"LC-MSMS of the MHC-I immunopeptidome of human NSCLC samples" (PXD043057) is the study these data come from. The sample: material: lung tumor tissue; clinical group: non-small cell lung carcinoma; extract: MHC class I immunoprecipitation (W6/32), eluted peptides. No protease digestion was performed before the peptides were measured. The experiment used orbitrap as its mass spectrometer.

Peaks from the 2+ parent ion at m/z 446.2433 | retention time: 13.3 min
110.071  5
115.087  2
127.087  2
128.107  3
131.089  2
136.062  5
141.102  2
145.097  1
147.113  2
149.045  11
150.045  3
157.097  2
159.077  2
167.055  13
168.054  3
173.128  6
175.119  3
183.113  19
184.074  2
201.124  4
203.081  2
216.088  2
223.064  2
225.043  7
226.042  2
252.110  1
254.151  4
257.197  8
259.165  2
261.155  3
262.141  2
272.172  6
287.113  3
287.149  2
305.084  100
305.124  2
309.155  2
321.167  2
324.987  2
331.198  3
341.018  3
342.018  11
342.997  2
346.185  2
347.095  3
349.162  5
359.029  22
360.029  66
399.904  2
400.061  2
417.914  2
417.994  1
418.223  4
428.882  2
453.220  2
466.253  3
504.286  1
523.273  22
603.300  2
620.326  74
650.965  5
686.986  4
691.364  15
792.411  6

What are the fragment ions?
- 175.12: y1+
- 272.17: y2+
- 466.25: y4+
- 523.27: y5+
- 262.14: y5++
- 691.36: y7+
- 346.19: y7++
- 792.41: y8+
- 201.12: b2+
- 603.30: y6-NH3+
- 183.11: b2-H2O+
- 254.15: b3-H2O+
- 173.13: a2+
- 252.11: internal GGH
- 349.16: internal PGGH
- 110.07: imm H

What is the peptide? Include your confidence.
1. VTAPGGHPR (confident, 99%)